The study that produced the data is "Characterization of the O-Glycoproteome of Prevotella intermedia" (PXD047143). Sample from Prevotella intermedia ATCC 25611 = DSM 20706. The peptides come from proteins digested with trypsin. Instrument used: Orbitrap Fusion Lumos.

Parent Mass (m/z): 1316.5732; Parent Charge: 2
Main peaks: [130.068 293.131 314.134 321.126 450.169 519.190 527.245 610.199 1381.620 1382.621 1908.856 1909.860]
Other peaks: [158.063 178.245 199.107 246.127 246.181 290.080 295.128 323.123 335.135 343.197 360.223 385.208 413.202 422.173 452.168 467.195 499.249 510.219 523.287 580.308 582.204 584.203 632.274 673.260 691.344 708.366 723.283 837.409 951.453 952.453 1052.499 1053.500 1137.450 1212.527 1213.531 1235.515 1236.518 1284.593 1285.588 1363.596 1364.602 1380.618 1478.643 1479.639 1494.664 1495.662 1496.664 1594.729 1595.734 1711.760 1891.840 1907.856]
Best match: [Delta:H(2)C(2)]-MYEC[Carbamidomethyl]LPTDVNPTC[Carbamidomethyl]TNEQGYSVK (prob. 40%)
Fragment ions:
ion	m/z
y2	246.18
y15	1711.76
y17	1909.86
b1	158.06
b2	321.13
b3	450.17
b4	610.20
b5	723.28
y13-18	1479.64
y17-18	1891.84
a1	130.07
a2	293.13
a3	422.17
a4	582.20
internal-PTD	314.13
internal-PTDV	413.20
internal-PTDVN	527.25